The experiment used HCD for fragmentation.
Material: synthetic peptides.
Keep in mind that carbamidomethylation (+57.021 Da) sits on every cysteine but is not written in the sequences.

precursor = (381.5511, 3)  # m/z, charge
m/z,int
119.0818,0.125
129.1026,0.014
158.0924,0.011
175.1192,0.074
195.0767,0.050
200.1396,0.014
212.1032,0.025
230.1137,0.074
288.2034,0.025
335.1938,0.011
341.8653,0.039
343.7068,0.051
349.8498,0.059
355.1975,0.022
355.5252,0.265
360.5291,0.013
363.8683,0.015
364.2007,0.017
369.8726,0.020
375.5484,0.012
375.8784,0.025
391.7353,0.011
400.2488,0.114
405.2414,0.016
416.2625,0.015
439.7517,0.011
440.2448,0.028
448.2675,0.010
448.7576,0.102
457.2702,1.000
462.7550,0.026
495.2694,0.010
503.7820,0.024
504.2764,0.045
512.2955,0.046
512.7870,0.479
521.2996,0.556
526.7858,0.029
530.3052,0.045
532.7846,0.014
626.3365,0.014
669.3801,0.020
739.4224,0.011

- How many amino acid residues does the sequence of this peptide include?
  The peptide has 9 residues.

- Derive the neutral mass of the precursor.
  First m/z − 1.00728, then × 3: 1141.631 Da.

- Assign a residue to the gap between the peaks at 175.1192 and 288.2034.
  The peaks are 113.0842 apart, matching leucine or isoleucine (L/I) with residue mass 113.0841.

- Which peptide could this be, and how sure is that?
  TQNLRNQIR
Estimated confidence: very strong
Runners-up: none

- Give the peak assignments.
  y1 +R: 175.12
y2 +I: 288.20
y3 +Q: 416.26
y4 +N: 530.31
y5(2+) +R: 343.71
y6(2+) +L: 400.25
y7(2+) +N: 457.27
y8(2+) +Q: 521.30
b2 +TQ: 230.11
b6(2+): 364.20
y1-NH3: 158.09
y4-H2O: 512.30
y5-NH3: 669.38
y5-NH3(2+): 335.19
y6-NH3(2+): 391.74
y7-NH3(2+): 448.76
y8-NH3(2+): 512.79
b2-H2O: 212.10
parent-H2O(3+): 375.55
parent-NH3(3+): 375.88